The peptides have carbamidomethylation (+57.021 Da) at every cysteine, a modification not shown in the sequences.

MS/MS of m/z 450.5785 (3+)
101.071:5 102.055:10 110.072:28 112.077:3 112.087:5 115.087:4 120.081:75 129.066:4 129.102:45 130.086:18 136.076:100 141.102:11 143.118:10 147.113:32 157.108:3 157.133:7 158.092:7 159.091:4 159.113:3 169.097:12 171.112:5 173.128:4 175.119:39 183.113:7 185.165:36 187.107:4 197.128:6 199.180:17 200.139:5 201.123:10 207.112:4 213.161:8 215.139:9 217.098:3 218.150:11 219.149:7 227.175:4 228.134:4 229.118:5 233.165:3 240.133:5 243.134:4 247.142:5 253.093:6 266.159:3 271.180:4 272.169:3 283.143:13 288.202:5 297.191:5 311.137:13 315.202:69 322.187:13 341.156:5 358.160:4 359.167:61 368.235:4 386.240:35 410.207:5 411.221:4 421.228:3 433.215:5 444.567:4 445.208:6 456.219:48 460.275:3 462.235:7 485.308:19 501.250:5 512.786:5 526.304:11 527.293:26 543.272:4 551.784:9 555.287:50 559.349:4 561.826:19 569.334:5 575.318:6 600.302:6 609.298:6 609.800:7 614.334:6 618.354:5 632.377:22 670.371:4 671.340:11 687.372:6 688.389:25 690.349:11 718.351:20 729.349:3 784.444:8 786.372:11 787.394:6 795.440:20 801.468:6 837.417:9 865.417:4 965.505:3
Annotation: 147.113: y(1) | 218.150: y(2) | 315.202: y(3) | 386.240: y(4) | 485.308: y(5) | 632.377: y(6) | 795.440: y(7) | 359.167: b(3) | 456.219: b(4) | 555.287: b(5) | 718.351: b(6) | 865.417: b(7) | 433.215: b(7) 2+ | 129.102: y(1)-H2O | 130.086: y(1)-NH3 | 200.139: y(2)-H2O | 201.123: y(2)-NH3 | 297.191: y(3)-H2O | 341.156: b(3)-H2O | 527.293: a(5) | 141.102: internal AP-CO | 143.118: internal VA-CO | 169.097: internal AP | 171.112: internal VA | 197.128: internal PV | 219.149: internal FV-CO | 240.133: internal APA | 247.142: internal FV | 283.143: internal YF-CO | 311.137: internal YF | 410.207: internal VYF | 112.087: Imm-R-NH3 | 120.081: Imm-F | 136.076: Imm-Y
Assignment: RSDPVYFVAPAK
Assignment confidence: 0.99
Also possible: nothing close
Chemical formula: C63H96N16O17
Calculated mass: 1348.7139 Da
Cleavages seen: 9 of 11
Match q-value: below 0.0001
From protein: Laminin subunit gamma-2 (Lamc2, Q61092)
Protein positions: 245-256
Protein's organism: Mus musculus
Neutral mass: 1348.714 Da

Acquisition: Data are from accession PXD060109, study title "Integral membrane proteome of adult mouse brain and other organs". The sample was prepared from Mus musculus. Conditions of this sample: genotype: wild type; material: lung; extract: integral membrane fraction (carbonate-extracted); time: adult. Proteins were proteolysed with trypsin.